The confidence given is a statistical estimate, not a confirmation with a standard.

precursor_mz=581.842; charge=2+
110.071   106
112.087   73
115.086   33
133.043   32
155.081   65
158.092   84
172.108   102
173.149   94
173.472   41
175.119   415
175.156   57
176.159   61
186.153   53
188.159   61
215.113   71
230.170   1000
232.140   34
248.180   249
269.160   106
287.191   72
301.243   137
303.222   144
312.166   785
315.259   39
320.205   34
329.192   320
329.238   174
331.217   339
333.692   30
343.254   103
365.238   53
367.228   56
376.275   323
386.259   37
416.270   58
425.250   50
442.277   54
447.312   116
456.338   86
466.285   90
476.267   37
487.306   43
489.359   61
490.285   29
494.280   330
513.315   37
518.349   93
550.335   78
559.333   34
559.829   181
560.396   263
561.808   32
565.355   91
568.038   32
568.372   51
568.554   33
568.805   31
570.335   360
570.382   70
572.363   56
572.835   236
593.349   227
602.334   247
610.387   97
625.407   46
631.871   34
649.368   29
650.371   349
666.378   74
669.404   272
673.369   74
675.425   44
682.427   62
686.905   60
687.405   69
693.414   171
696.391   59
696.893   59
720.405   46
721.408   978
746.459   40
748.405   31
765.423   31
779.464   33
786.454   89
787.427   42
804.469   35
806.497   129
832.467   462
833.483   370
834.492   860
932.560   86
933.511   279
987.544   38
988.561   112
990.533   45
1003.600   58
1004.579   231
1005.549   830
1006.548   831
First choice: [TMT6plex]-TYVGALPGR
Confidence: 0.99
Other possibilities: nothing close
Modified residues: a TMT 6/10/11-plex tag on the N-terminus
Elemental formula: C50[13C]4H88N13[15N]O14
Monoisotopic mass: 1161.6709 Da
Bond coverage: 8 of 8
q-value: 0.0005
Protein match: Lon protease homolog, mitochondrial (PIM1, G0S8D7)
Location: 647-655
Precursor neutral mass: 1161.669 Da
Residues whose order the peaks leave open: none
Peak annotations: {"cleaved tag": 230.170, "b5+": 721.408, "b6+": 834.492, "y3-NH3+": 312.166, "y8+": 832.467, "y1+": 175.119, "y6+": 570.335, "b4+": 650.371, "b1+": 331.217, "b2+": 494.280, "y3+": 329.192, "y7+": 669.404, "p-H2O++": 572.835, "b3+": 593.349, "a5+": 693.414, "a1+": 303.222, "a6+": 806.497, "b8+": 988.561, "a3+": 565.355, "a2+": 466.285, "y1-NH3+": 158.092, "Imm-R-NH3": 112.087, "y2-NH3+": 215.113, "internal PG": 155.081, "y4+": 442.277, "y4-NH3+": 425.250, "b2-H2O+": 476.267, "y5+": 513.315, "y2+": 232.140}

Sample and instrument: Sample species: Thermochaetoides thermophila. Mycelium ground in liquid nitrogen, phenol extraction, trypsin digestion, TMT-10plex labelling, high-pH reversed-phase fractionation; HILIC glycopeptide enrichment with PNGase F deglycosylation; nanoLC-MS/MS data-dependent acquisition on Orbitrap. Experimental condition: strain: CGMCC 3.17990; material: mycelium; medium: CCM medium; time: 3 days growth; temperature: 30, 50 and 55 °C mixed in one TMT set; fraction: 5. Digestion: trypsin. Mass spectrometer Q Exactive Plus, fragmentation HCD.